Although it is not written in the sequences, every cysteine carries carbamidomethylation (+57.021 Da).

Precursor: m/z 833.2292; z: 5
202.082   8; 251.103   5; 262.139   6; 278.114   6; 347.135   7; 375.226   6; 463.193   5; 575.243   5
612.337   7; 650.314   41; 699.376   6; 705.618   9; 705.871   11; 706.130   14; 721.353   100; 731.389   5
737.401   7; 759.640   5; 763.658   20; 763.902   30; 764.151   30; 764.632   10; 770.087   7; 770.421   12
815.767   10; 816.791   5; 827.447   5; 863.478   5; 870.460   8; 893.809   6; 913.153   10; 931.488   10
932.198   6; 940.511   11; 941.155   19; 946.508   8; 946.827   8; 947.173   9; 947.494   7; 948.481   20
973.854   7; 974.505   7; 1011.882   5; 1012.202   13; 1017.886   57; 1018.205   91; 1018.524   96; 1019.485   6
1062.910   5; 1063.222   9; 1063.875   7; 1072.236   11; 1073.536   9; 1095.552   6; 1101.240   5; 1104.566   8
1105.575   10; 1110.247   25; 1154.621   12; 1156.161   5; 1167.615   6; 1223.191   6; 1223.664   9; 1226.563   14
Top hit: SNNFQKPKPAKGKVEAHFSLVHYAGTVDYNIAGW(+31.99)LDK
Estimated confidence: 0.40
Precursor neutral mass: 4161.110 Da
Marked peaks: y_2 = 262.139, y_3 = 375.226, y_5 = 650.314, y_6 = 721.353, y_8 = 948.481, y_10 = 1226.563, y_29^3 = 1073.536, b_2 = 202.082, b_4 = 463.193, b_15^2 = 827.447, b_17^2 = 931.488, b_19^3 = 699.376, b_21^2 = 1154.621, b_21^3 = 770.087, b_22^3 = 815.767, b_24^3 = 893.809, b_26^3 = 946.508, b_29^3 = 1072.236, b_30^3 = 1110.247, b_10-17 = 1095.552, b_11-17 = 1223.664, b_11-17^2 = 612.337, AGW(+31.99) internal = 347.135, b_21^3 iso1 = 770.421

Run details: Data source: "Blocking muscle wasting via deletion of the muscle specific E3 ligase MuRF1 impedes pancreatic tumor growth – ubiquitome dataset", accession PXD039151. organism=Mus musculus. The study asks whether the muscle-specific E3 ubiquitin ligase MuRF1 is required for muscle wasting caused by pancreatic cancer. Wild-type and MuRF1 knockout mice received orthotopic KPC pancreatic tumor cells or saline (sham), and tibialis anterior muscles were collected over tumor progression. This dataset covers the ubiquitinome, measured on pooled muscle samples per group. Sample details: material: tibialis anterior muscle (pooled); extract: diGly (K-ε-GG) ubiquitin remnant peptide enrichment. Proteolysis: trypsin. Peptides were fragmented with HCD and the spectra were recorded on Orbitrap Fusion Lumos.